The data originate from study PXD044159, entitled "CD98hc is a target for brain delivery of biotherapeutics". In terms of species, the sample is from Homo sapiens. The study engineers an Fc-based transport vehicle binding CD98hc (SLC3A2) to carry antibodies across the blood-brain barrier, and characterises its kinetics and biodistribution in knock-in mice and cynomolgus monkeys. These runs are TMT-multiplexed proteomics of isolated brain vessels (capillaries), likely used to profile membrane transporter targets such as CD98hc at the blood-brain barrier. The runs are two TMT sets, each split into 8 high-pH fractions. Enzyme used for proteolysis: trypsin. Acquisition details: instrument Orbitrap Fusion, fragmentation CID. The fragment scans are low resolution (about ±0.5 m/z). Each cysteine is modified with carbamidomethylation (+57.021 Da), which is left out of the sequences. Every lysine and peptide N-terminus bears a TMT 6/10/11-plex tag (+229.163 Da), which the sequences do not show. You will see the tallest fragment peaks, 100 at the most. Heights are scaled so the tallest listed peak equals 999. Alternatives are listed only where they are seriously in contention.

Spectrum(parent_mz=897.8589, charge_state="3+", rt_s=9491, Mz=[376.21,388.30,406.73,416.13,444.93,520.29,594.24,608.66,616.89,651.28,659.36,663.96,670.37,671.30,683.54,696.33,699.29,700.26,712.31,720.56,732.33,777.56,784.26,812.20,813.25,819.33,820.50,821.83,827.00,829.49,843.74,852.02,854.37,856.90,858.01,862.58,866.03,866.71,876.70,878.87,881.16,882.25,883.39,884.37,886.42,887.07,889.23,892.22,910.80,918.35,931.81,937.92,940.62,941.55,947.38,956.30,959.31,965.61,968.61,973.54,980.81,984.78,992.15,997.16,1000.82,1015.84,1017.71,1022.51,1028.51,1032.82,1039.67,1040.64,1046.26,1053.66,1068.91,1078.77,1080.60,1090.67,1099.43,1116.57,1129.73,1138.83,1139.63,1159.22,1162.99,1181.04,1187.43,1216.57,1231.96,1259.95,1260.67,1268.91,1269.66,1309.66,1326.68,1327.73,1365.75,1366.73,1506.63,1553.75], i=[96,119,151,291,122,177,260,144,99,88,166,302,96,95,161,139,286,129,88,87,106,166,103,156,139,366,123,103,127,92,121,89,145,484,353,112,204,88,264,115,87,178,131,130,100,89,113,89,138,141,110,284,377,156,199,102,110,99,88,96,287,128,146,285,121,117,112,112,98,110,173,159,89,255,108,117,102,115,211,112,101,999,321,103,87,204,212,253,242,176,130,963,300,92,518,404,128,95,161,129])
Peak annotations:
376.21  y1
732.33  y4
1116.57  y7
1326.68  y9
663.96  y9^2+
720.56  y10^2+
1553.75  y11
777.56  y11^2+
827.00  y12^2+
876.70  y13^2+
940.62  y14^2+
997.16  y15^2+
1138.83  y18^2+
416.13  b2
699.29  b5
1365.75  b11
683.54  b11^2+
1078.77  b18^2+
1309.66  y9-NH3
1022.51  b8-NH3
700.26  b5 isotope
1327.73  y9 isotope
1366.73  b11 isotope
Best hit: GQ(deam)PSVLQVVNLPIVERPVCK (95%)
Modified residues: deamidation on Q2; Elemental formula: C115[13C]8H209N29[15N]2O33S; Error: -0.4 ppm; Bond coverage: 12 of 19; Source protein: Prothrombin (F2, P00734); Position in protein: 518-537; Protein's organism: Homo sapiens